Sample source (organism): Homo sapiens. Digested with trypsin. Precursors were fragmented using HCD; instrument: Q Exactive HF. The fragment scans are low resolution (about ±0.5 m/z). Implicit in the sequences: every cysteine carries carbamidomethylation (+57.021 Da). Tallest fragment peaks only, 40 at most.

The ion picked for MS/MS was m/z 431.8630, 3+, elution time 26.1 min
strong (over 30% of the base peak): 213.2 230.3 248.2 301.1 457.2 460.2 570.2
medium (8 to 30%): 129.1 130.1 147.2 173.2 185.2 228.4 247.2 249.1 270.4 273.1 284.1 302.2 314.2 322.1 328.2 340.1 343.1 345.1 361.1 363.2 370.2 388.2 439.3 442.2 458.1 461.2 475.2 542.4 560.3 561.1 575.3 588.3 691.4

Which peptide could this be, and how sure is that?
#1 YHSSLMDPDTK: 99%

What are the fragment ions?
y1+ (147.2); y2+ (248.2); a2+ (273.1); b2+ (301.1); y3+ (363.2); b3-H2O+ (370.2); b3+ (388.2); y4-H2O+ (442.2); b4-H2O+ or b8-H2O++ (457.2); y4+ (460.2); y4+ isotope (461.2); b4+ (475.2); b5-H2O+ (570.2); y5+ (575.3); b5+ (588.3)